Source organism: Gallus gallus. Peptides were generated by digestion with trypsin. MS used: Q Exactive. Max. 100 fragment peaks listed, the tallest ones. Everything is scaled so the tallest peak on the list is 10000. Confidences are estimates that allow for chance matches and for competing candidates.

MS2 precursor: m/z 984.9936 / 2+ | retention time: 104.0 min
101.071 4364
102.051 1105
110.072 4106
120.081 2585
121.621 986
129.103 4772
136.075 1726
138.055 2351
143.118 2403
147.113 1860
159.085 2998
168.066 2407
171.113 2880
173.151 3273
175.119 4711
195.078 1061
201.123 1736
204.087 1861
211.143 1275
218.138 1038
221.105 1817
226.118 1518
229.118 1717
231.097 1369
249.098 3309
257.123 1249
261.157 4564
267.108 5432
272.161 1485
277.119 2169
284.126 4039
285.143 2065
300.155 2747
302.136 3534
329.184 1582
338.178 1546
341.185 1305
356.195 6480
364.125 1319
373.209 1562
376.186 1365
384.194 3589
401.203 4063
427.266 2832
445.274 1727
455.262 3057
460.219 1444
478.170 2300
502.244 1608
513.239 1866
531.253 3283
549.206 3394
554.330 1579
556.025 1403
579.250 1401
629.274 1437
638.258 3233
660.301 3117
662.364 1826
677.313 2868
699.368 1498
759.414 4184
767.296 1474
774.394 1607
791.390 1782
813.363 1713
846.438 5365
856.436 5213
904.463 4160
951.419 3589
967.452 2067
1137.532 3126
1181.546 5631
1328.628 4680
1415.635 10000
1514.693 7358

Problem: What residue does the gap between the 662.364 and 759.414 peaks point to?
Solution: Difference 97.050, in line with proline (P) (residue mass 97.053).

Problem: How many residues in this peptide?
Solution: Peptide length = 19 residues.

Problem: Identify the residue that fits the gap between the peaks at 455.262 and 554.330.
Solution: The residue mass of valine (V) is 99.068, which matches the gap of 99.068.

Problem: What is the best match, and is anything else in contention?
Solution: VAQGVVSFGYDSPPGVYAR
Est. probability: 0.99

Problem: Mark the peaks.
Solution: y1 (175.119), y6 (662.364), y7 (759.414), y8 (846.438), y11 (1181.546), y12 (1328.628), b2 (171.113), b4 (356.195), b5 (455.262), b6 (554.330), b4-H2O (338.178), a2 (143.118), a5 (427.266), internal AQG (257.123), imm(Q) (101.071), imm(F) (120.081), imm(Y) (136.075)

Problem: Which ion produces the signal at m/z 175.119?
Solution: m/z 175.119 = y1; the last residue (R), charge 1+.

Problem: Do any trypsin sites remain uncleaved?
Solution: None present.

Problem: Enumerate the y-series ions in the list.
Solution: y1, y6, y7, y8, y11 and y12.

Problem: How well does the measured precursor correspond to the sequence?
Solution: Theory gives m/z 984.9943; the error is then -0.8 ppm.